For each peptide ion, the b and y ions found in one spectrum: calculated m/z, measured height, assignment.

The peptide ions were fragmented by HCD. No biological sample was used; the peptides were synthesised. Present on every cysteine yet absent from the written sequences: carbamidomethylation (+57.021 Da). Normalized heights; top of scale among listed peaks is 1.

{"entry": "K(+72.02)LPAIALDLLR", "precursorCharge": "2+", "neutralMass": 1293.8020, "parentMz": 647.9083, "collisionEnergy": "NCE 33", "peaks": [[175.119,0.136,"y1"],[288.203,0.017,"y2"],[314.207,0.081,"b2"],[401.287,0.062,"y3"],[491.308,0.102,"y9 2+"],[516.314,0.034,"y4"],[629.398,0.061,"y5"],[700.435,0.179,"y6"],[813.519,0.163,"y7"],[884.556,0.118,"y8"],[981.609,1.000,"y9"],[1094.693,0.015,"y10"]]}

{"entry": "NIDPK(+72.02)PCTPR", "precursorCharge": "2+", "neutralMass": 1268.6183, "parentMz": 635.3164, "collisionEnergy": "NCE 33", "peaks": [[175.119,0.226,"y1"],[228.134,1.000,"b2"],[272.172,0.196,"y2"],[343.161,0.351,"b3"],[373.219,0.109,"y3"],[440.214,0.030,"b4"],[640.330,0.032,"b5"]]}

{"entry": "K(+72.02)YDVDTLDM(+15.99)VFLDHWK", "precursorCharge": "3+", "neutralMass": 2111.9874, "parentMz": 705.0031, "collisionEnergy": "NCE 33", "peaks": [[147.113,0.462,"y1"],[333.192,0.405,"y2"],[347.158,0.062,"b5 2+"],[364.187,0.288,"b2"],[423.219,0.091,"y6 2+"],[470.251,0.388,"y3"],[472.753,0.060,"y7 2+"],[479.214,0.546,"b3"],[578.282,0.138,"b4"],[585.278,0.280,"y4"],[603.784,0.077,"y9 2+"],[660.326,0.051,"y10 2+"],[693.309,0.192,"b5"],[698.362,0.385,"y5"],[768.364,0.065,"y12 2+"],[794.357,0.279,"b6"],[845.430,1.000,"y6"],[875.411,0.057,"y14 2+"],[907.441,0.057,"b7"],[944.499,0.925,"y7"],[1022.468,0.205,"b8"],[1091.534,0.127,"y8"],[1169.503,0.058,"b9"],[1206.561,0.223,"y9"],[1319.645,0.056,"y10"],[1535.720,0.091,"y12"]]}

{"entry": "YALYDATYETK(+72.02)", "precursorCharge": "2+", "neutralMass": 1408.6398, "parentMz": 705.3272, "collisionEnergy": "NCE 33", "peaks": [[235.108,1.000,"b2"],[348.192,0.024,"b3"],[449.224,0.009,"y3"],[612.288,0.023,"y4"],[784.372,0.015,"y6"],[798.367,0.055,"b7"],[899.399,0.043,"y7"],[1062.463,0.048,"y8"],[1175.547,0.028,"y9"]]}